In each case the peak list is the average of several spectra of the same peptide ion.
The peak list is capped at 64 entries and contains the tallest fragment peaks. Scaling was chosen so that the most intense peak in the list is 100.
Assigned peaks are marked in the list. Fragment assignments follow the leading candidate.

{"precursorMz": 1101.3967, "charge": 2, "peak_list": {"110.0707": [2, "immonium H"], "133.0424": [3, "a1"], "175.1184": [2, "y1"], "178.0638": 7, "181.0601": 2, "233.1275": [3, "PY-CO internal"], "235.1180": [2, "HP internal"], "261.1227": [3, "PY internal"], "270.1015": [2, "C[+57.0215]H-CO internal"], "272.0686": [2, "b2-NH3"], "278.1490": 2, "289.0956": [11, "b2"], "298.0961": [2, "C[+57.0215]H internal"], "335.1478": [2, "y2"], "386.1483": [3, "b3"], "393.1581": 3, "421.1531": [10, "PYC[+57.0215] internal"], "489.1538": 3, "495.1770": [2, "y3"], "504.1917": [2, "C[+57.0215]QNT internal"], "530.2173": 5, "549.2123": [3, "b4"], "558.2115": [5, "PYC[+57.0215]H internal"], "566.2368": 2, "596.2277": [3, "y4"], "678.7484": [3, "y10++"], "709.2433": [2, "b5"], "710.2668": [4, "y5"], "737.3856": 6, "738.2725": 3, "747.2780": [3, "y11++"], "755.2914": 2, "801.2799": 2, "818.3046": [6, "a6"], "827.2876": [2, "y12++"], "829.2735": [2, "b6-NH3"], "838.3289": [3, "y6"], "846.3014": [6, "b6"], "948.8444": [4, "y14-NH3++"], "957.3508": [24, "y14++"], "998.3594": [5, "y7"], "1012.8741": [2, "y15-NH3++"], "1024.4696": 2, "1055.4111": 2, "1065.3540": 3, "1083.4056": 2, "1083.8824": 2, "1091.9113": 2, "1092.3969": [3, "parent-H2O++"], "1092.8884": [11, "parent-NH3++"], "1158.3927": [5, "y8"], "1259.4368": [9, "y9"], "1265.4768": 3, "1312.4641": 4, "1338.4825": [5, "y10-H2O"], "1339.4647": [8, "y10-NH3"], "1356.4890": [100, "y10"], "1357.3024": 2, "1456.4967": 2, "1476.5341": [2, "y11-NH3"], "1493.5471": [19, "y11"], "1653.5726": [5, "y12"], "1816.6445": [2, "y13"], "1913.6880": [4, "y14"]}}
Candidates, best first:
#1 C[+57.0215]QPYC[+57.0215]HPTC[+57.0215]C[+57.0215]QNTC[+57.0215]C[+57.0215]R (high, 99%)
Elemental formula: C83H128N30O29S6 | Theoretical neutral mass: 2200.7788 Da | Explained intensity: 83% | Bond coverage: 14 of 15 | Source protein: Keratin-associated protein 9-6 (KRTAP9-6, A8MVA2) | Position in protein: 48-63 | Protein's organism: Homo sapiens

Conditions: Sample organism: Homo sapiens. Acquired with HCD fragmentation.